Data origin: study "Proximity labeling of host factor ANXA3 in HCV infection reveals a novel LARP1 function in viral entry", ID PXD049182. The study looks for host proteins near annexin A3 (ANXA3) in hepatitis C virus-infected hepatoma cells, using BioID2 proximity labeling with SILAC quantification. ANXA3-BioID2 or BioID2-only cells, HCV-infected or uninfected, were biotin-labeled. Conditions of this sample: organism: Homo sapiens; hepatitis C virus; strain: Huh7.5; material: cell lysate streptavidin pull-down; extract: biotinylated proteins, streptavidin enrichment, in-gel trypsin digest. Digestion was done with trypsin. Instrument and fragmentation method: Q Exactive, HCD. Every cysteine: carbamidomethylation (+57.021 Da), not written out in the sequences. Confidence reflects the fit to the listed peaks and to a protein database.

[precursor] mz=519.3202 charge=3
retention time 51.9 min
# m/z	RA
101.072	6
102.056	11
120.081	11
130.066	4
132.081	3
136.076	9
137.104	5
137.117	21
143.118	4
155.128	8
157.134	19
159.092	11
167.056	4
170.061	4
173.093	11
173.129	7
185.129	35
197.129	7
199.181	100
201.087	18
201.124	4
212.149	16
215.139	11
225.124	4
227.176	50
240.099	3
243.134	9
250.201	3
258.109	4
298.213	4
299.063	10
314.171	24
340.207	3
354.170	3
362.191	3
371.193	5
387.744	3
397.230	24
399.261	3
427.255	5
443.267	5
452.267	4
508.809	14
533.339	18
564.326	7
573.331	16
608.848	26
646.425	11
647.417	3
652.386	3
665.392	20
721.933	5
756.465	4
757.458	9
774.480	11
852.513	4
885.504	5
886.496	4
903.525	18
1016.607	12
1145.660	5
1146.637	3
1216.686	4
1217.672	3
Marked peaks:
y1	155.128
y2	212.149
y3	340.207
y4	397.230
y5	533.339
y6	646.425
y7	774.480
y7++	387.744
y8	903.525
y8++	452.267
y9	1016.607
y9++	508.809
y10	1145.660
y10++	573.331
y11	1216.686
y11++	608.848
y12++	665.392
y13++	721.933
b2	227.176
y1-H2O	137.117
y7-NH3	757.458
y8-H2O	885.504
y8-NH3	886.496
y8-H2O++	443.267
y10-H2O++	564.326
a2	199.181
LA-CO internal	157.134
AE-CO internal	173.093
LA internal	185.129
AE internal	201.087
EL-CO internal	215.139
EL-H2O internal	225.124
EQ-H2O internal	240.099
EL internal	243.134
LK[Label:13C(6)15N(2)] internal	250.201
EQ internal	258.109
LLA internal	298.213
LAE internal	314.171
LEQ internal	371.193
LLAE internal	427.255
imm. Q	101.072
imm. E	102.056
Leading candidate: ILLAELEQLK[Label:13C(6)15N(2)]GQGK[Label:13C(6)15N(2)] (0.99)
PTMs: a heavy SILAC label on K10 and a heavy SILAC label on K14
Chemical formula: C57[13C]12H122N14[15N]4O21
Error: +4.6 ppm
Matched intensity: 84%
Backbone bonds with an ion: 13 of 13
Source protein: Vimentin (VIM, P08670)
Order not fixed by the main ion series: none